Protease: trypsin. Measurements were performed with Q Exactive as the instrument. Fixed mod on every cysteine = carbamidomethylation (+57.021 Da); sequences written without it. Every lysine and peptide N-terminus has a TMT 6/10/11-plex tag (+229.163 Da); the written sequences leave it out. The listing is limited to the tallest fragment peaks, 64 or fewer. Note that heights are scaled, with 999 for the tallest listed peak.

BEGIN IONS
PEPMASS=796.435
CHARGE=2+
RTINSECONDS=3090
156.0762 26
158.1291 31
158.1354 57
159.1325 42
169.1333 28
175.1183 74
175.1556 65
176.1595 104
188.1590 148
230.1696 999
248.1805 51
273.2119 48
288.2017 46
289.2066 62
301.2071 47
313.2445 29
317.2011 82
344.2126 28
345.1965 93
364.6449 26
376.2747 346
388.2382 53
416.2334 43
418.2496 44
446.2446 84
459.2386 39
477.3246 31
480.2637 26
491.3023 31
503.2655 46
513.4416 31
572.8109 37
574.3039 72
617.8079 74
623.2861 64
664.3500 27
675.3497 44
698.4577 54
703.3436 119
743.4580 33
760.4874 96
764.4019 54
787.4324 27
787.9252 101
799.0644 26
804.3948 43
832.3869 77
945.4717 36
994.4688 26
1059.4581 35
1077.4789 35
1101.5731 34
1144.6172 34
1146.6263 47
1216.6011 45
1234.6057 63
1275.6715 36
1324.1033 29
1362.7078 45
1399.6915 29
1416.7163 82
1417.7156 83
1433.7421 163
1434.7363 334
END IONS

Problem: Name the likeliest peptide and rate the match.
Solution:
- SEQEELRDK | 99%

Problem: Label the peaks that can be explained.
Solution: y1 376.2747 | y2 491.3023 | y4 760.4874 | y7 1146.6263 | y8 1275.6715 | b1 317.2011 | b2 446.2446 | b3 574.3039 | b4 703.3436 | b5 832.3869 | b6 945.4717 | b7 1101.5731 | b8 1216.6011 | y4-NH3 743.4580 | a1 289.2066 | a2 418.2496 | a4 675.3497 | a5 804.3948 | prec-H2O++ 787.4324 | prec-NH3++ 787.9252 | whole tag 230.1696

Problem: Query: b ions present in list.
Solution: b1, b2, b3, b4, b5, b6, b7 and b8.

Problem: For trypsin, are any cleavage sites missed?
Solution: 1 in total, after R7.

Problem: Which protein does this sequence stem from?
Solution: Protein KRI1 homolog (KRI1, Q8N9T8), residues 562 to 570.